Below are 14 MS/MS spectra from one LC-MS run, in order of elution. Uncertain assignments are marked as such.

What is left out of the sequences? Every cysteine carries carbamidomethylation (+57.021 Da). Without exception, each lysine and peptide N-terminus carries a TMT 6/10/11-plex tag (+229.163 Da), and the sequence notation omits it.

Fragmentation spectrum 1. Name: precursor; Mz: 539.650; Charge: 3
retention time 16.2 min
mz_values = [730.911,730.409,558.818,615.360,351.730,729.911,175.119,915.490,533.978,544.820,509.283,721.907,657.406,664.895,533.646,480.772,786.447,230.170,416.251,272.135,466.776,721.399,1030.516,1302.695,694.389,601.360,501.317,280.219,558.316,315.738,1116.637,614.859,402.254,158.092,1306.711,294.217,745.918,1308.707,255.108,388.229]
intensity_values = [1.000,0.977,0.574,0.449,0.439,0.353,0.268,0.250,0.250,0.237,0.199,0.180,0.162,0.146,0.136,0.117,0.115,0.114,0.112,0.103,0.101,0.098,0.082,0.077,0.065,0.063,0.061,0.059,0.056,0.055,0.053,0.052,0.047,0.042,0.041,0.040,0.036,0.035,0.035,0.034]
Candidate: KN[Deamidated]EEGVIVNR - confident
PTMs: deamidation on N2 | Explained intensity: 54%
Annotation:
- y1, 175.119
- y3, 388.229
- y4, 501.317
- y6, 657.406
- y7, 786.447
- y8, 915.490
- y9, 1030.516
- b1++, 294.217
- b2++, 351.730
- b3++, 416.251
- b4++, 480.772
- b5++, 509.283
- b6, 1116.637
- b6++, 558.818
- b7++, 615.360
- b8++, 664.895
- b9++, 721.907
- y1-NH3, 158.092
- y2-NH3, 272.135
- precursor-H2O+++, 533.646
- precursor-NH3+++, 533.978
- whole tag, 230.170

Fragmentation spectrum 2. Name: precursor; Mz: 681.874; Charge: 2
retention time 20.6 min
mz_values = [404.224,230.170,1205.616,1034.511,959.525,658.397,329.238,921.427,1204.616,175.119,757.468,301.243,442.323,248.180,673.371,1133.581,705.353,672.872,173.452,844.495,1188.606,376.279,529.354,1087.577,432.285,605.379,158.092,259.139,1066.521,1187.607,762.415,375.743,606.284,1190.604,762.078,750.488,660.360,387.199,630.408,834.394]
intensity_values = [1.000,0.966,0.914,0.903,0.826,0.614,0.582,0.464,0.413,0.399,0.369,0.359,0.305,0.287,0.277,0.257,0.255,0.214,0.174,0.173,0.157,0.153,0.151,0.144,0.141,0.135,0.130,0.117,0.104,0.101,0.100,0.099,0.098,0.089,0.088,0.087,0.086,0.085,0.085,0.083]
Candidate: VLSEVSDQTR - confident
PTMs: only the fixed ones | Explained intensity: 71%
Annotation:
- y1, 175.119
- y3, 404.224
- y5, 606.284
- y6, 705.353
- y7, 834.394
- y8, 921.427
- y9, 1034.511
- b1, 329.238
- b2, 442.323
- b3, 529.354
- b4, 658.397
- b5, 757.468
- b6, 844.495
- b7, 959.525
- b8, 1087.577
- y1-NH3, 158.092
- y2-NH3, 259.139
- y3-NH3, 387.199
- a1, 301.243
- precursor-H2O++, 672.872
- whole tag, 230.170
- precursor-H2O++ iso1, 673.371

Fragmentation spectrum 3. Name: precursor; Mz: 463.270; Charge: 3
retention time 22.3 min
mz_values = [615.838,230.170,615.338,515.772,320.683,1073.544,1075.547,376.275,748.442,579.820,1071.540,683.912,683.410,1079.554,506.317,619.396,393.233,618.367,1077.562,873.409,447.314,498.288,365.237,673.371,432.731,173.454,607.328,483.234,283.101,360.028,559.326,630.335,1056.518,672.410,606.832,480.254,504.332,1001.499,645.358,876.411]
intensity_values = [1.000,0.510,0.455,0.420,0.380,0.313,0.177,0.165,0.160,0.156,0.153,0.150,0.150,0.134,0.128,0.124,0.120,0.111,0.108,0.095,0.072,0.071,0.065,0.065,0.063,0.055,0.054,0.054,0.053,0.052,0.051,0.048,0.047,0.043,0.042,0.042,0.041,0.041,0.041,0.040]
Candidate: unidentified

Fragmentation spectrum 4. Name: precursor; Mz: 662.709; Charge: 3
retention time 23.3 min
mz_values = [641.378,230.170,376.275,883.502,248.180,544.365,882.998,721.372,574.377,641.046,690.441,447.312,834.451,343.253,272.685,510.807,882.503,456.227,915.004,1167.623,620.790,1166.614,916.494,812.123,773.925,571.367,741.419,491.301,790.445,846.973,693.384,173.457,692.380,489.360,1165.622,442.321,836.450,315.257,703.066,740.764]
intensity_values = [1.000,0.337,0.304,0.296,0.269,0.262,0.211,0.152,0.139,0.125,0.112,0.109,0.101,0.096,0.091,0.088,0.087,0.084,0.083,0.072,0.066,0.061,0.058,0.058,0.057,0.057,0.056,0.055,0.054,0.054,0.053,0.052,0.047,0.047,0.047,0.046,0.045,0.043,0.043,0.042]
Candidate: FSQEIPPTPGQPTK isolated at M+1 - likely / LVEFM[Oxidation]TGKDDK - unlikely
Another sequence also explains some of the peaks.
Annotation for the first candidate:
- y1, 376.275
- y3, 574.377
- b4, 721.372
- b5, 834.451
- whole tag, 230.170

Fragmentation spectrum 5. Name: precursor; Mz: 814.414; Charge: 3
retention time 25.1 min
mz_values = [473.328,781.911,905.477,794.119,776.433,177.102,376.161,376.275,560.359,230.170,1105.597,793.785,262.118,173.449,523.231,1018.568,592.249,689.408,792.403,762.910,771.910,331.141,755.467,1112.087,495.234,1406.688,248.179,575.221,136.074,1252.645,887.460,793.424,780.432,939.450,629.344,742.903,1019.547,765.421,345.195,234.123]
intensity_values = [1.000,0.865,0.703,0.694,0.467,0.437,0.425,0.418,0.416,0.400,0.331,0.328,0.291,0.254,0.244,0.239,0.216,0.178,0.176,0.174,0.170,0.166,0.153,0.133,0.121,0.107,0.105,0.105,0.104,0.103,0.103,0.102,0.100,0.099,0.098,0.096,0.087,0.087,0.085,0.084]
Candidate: TPNSYM[Oxidation]LQQFDN[Deamidated]PANPK isolated at M+1 - unlikely / TPNSYM[Oxidation]LQQ[Deamidated]FDNPANPK isolated at M+1 - unlikely / TPNSYM[Oxidation]LQ[Deamidated]QFDNPANPK isolated at M+1 - unlikely / TPNSYM[Oxidation]LQQFDNPANPK isolated at M+2 - unlikely
Either deamidation, or the instrument picked a heavier isotope.
Annotation for the first candidate:
- y1, 376.275
- y2, 473.328
- y5, 755.467
- b4, 629.344
- b5, 792.403
- b6, 939.450
- imm. Y, 136.074
- whole tag, 230.170

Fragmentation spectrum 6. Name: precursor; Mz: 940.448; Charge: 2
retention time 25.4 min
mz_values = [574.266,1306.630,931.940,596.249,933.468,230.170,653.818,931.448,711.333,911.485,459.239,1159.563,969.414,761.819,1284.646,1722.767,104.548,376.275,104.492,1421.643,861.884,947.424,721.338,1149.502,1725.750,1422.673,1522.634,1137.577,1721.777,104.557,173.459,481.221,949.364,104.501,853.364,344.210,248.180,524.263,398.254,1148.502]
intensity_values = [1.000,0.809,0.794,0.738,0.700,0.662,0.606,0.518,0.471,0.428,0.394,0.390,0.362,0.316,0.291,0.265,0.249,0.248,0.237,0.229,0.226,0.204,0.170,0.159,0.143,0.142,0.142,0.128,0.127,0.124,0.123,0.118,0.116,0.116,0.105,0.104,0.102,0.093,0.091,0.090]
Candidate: NDDFPEPSGYMK with a sodium ion in place of a proton (+21.982 Da); the site is not settled - probable
Annotation:
- y1, 376.275
- y6, 911.485
- y8, 1159.563
- y9, 1306.630
- y9++, 653.818
- y10++, 711.333
- b1, 344.210
- b2, 459.239
- b3, 574.266
- b4, 721.338
- b6, 969.414
- precursor-H2O++, 931.448
- precursor-NH3++, 931.940
- whole tag, 230.170

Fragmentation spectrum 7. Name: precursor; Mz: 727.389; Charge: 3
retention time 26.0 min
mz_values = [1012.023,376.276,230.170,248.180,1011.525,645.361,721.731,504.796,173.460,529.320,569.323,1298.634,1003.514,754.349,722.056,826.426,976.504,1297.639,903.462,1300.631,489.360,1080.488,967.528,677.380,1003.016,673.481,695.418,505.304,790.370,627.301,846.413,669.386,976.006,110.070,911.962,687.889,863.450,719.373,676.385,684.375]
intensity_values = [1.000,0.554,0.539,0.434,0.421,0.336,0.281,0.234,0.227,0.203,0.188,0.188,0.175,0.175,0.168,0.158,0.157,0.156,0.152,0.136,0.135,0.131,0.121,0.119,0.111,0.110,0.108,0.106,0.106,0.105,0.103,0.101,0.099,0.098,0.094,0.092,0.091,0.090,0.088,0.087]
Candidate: GIEFHTEESPEAIIK with a sodium ion in place of a proton (+21.982 Da) (unlocalised) - probable
Annotation:
- y1, 376.276
- y2, 489.360
- y4, 673.481
- y8++, 569.323
- y10++, 684.375
- y12++, 826.426
- b3, 529.320
- b4, 676.385
- b11++, 754.349
- b13++, 846.413
- precursor-NH3+++, 721.731
- imm. H, 110.070
- whole tag, 230.170

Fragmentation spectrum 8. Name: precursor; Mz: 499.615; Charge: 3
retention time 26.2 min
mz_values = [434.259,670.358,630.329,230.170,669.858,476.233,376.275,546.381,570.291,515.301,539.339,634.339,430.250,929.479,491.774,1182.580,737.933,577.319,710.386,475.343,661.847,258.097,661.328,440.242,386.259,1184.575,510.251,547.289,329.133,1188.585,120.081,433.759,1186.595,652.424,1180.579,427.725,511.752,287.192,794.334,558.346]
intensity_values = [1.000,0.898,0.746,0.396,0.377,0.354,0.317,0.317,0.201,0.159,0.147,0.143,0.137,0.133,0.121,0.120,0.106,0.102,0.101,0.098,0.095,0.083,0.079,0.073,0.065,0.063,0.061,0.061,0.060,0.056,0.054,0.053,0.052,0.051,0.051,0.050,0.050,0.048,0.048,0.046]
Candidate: GVEDLADAVK with a sodium ion in place of a proton (+21.982 Da); the site is not settled - probable
Annotation:
- y1, 376.275
- y2, 475.343
- y3, 546.381
- y6++, 434.259
- y7++, 491.774
- b1, 287.192
- b2, 386.259
- b3, 515.301
- b4, 630.329
- y8-H2O++, 547.289
- whole tag, 230.170

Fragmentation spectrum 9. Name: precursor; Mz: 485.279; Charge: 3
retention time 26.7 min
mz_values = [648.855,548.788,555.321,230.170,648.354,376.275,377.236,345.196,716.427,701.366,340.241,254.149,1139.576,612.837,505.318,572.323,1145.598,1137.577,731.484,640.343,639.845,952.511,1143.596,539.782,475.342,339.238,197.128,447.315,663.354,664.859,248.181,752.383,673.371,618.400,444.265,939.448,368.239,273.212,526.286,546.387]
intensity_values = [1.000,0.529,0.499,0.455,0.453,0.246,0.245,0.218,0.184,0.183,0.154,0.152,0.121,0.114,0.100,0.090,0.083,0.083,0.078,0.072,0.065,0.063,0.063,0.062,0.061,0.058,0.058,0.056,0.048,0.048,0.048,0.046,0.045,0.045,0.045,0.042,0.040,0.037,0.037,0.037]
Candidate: DVQELIEK plus a sodium ion in place of a proton (+21.982 Da), site not determined - probable
Annotation:
- y1, 376.275
- y2, 505.318
- y3, 618.400
- y4, 731.484
- y7++, 555.321
- b1, 345.196
- b2, 444.265
- b3, 572.323
- whole tag, 230.170

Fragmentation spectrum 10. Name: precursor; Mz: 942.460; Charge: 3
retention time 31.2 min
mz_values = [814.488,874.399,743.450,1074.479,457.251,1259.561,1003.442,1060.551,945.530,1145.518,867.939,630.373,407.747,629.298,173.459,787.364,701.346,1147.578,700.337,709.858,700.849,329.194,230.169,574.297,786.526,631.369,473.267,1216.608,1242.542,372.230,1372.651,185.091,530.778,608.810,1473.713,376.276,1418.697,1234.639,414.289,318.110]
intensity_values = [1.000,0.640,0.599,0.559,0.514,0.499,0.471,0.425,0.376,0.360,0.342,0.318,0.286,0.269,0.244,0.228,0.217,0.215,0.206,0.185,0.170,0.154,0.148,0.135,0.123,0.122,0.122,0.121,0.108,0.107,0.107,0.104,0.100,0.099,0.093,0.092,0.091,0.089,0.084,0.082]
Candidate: ALSELAM[Oxidation]DSSTTLNAAESSAGDGAGPR isolated at M+1 - probable
PTMs: oxidation on M7 | Explained intensity: 64%
Annotation:
- y3, 329.194
- y5, 457.251
- y7, 629.298
- y8, 700.337
- y9, 787.364
- y10, 874.399
- y11, 1003.442
- y12, 1074.479
- y13, 1145.518
- y14, 1259.561
- y15, 1372.651
- y16, 1473.713
- b2, 414.289
- b4, 630.373
- b5, 743.450
- b6, 814.488
- y14-NH3, 1242.542
- whole tag, 230.169
- y8 iso1, 701.346

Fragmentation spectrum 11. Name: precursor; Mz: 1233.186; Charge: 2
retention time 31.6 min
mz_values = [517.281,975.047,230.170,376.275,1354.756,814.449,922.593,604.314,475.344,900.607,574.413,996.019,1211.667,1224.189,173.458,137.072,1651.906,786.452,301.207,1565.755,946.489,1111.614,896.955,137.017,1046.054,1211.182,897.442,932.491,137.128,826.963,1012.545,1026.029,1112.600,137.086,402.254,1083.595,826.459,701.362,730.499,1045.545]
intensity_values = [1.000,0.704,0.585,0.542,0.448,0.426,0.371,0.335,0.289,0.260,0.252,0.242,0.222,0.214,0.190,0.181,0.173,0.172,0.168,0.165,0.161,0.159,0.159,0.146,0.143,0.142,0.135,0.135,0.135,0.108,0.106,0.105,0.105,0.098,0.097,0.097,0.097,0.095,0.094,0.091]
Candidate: ATDSPLPTVPGYDVAGVVVK + a sodium ion in place of a proton (+21.982 Da) (site open) - probable
Annotation:
- y1, 376.275
- y2, 475.344
- y3, 574.413
- y5, 730.499
- y7, 900.607
- y11, 1354.756
- y14, 1651.906
- y14++, 826.459
- y17++, 975.047
- b1, 301.207
- b2, 402.254
- b3, 517.281
- b4, 604.314
- b5, 701.362
- b6, 814.449
- b8, 1012.545
- b9, 1111.614
- b13, 1565.755
- a6, 786.452
- precursor-H2O++, 1224.189
- whole tag, 230.170
- y14++ iso1, 826.963

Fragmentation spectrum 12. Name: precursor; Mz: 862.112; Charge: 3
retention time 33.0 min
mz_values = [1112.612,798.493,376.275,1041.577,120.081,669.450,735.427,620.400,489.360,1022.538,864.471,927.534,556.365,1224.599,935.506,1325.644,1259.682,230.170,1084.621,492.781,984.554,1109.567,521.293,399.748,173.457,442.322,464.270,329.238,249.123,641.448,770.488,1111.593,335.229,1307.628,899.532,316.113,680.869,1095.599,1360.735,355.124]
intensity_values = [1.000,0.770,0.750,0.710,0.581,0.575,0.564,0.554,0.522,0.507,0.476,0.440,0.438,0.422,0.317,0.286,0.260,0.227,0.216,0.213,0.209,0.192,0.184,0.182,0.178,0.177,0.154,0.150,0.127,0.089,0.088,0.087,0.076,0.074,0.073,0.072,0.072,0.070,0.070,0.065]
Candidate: VLNLEEGGAFTN[Deamidated]SSAEDMLK - probable
PTMs: deamidation on N12 | Explained intensity: 87%
Annotation:
- y1, 376.275
- y2, 489.360
- y3, 620.400
- y4, 735.427
- y5, 864.471
- y6, 935.506
- y7, 1022.538
- y8, 1109.567
- y9, 1224.599
- y10, 1325.644
- b1, 329.238
- b2, 442.322
- b3, 556.365
- b4, 669.450
- b5, 798.493
- b6, 927.534
- b7, 984.554
- b8, 1041.577
- b9, 1112.612
- b10, 1259.682
- b11, 1360.735
- y10-H2O, 1307.628
- a9, 1084.621
- int FT, 249.123
- int EEG, 316.113
- imm. F, 120.081
- whole tag, 230.170

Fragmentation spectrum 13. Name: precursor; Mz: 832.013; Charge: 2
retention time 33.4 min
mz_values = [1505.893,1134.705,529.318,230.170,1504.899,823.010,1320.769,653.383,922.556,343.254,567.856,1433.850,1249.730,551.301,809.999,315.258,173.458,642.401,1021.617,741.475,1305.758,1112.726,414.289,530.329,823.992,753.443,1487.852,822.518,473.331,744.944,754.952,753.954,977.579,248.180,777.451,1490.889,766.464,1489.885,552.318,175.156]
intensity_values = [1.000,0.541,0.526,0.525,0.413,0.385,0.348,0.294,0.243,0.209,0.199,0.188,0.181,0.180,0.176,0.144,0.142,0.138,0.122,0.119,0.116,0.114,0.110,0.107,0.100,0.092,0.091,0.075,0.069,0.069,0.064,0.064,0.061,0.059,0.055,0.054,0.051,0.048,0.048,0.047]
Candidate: none found

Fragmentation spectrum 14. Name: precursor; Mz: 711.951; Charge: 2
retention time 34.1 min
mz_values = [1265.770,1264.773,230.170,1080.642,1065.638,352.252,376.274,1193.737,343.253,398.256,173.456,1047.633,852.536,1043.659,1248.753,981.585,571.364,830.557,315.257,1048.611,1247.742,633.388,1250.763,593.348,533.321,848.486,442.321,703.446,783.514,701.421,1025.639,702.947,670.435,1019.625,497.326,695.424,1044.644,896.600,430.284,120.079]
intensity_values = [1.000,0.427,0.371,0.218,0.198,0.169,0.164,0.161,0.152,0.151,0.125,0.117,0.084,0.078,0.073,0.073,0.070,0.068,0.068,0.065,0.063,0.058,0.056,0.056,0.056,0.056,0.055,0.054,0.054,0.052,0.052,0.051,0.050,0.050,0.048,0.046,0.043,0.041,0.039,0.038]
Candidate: LVEVLLEK plus a sodium ion in place of a proton (+21.982 Da), site not determined - probable
Annotation:
- y1, 376.274
- y5, 852.536
- y6, 981.585
- y7, 1080.642
- b1, 343.253
- b2, 442.321
- b3, 571.364
- b4, 670.435
- b5, 783.514
- b6, 896.600
- b7, 1047.633
- a1, 315.257
- a7, 1019.625
- precursor-H2O++, 702.947
- precursor-NH3++, 703.446
- whole tag, 230.170

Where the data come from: Taxon: Arabidopsis thaliana. Conditions of this sample: material: seedling. Protein cleavage by trypsin. Acquired on Q Exactive with HCD.